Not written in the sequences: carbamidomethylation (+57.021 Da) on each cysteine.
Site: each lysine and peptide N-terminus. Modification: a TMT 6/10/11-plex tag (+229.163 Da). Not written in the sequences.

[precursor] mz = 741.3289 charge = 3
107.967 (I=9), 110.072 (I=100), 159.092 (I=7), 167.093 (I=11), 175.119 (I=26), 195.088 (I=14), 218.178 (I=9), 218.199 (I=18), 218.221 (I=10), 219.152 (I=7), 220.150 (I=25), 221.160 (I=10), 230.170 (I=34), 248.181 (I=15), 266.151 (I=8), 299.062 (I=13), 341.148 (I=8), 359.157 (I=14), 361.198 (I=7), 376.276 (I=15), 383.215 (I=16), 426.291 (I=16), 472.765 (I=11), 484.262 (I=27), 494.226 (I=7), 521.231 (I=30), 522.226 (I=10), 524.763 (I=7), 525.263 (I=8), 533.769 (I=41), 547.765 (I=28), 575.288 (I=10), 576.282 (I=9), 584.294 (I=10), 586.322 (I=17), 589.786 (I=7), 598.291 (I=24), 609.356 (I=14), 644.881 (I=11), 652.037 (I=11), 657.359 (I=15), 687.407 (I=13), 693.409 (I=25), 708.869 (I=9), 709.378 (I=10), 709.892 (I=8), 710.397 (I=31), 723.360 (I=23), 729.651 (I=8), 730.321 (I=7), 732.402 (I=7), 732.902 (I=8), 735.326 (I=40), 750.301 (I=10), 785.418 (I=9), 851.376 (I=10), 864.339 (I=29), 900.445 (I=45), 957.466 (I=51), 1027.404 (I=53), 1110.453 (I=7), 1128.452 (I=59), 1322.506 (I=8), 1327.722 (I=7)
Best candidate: PVCAQDGHTYNNDCWR - 99%
Molecular formula: C90[13C]4H137N28[15N]O30S2 | Monoisotopic mass: 2220.9632 Da | Error: +0.7 ppm | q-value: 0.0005 | Protein match: Agrin (Agrn, P25304)
Fragment matches: 110.072 [immonium H], 1128.452 [y8], 1027.404 [y7], 957.466 [b7], 900.445 [b6], 735.326 [p-H2O 3+], 230.170 [intact tag], 521.231 [y3], 864.339 [y6], 547.765 [b8 2+], 175.119 [y1], 598.291 [b9 2+], 586.322 [b3], 426.291 [b2], 657.359 [b4], 195.088 [int. GH], 167.093 [int. GH-CO], 750.301 [y5], 851.376 [b13 2+], 785.418 [b5], 159.092 [immonium W], 361.198 [y2]

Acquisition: The sample was obtained from Rattus norvegicus. Experimental condition: material: adenohypophysis; multiplexed conditions: negative control and GnRH (gonadorelin) treated. Enzyme: trypsin. Spectra were acquired by HCD fragmentation; the instrument was Q Exactive HF.